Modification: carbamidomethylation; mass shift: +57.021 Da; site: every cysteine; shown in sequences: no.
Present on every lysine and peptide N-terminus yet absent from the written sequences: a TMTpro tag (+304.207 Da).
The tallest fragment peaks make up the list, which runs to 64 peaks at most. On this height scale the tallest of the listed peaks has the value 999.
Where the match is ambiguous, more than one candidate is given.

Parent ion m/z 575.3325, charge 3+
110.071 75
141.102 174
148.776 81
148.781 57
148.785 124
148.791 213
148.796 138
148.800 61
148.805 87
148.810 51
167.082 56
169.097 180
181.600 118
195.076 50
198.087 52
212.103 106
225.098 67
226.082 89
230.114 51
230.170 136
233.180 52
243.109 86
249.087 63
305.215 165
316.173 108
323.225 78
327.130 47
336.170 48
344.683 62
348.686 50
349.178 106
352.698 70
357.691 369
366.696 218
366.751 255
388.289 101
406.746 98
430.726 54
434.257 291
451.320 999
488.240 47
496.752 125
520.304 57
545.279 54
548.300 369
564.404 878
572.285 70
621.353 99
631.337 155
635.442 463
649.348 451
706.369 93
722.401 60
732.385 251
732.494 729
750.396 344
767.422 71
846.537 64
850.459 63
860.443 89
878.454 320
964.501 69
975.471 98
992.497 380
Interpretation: ENTTQNPALK - high
Molecular formula: C62[13C]14H128N16[15N]4O24 | Theoretical neutral mass: 1722.9761 Da | Explained intensity: 68%
Identified fragments: 451.320 = y1 | 564.404 = y2 | 635.442 = y3 | 732.494 = y4 | 366.751 = y4^2 | 846.537 = y5 | 434.257 = b1 | 548.300 = b2 | 649.348 = b3 | 750.396 = b4 | 878.454 = b5 | 992.497 = b6 | 631.337 = b3-H2O | 732.385 = b4-H2O | 860.443 = b5-H2O | 975.471 = b6-NH3 | 520.304 = a2 | 621.353 = a3 | 722.401 = a4 | 850.459 = a5 | 964.501 = a6 | 141.102 = int PA-CO | 169.097 = int PA | 212.103 = int NP | 230.114 = int TQ | 243.109 = int QN | 305.215 = cleaved tag

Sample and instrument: The biological source of the sample is Mus musculus. Recorded for this sample: material: liver; mixed channels: liver from 8 mouse strains (129S1/SvImJ, A/J, C57BL/6J, CAST/EiJ, NOD/ShiLtJ, NZO/HlLtJ, PWK/PhJ, WSB/EiJ). Proteins were proteolysed with trypsin. The spectra come from Orbitrap Eclipse, and fragmentation was by HCD.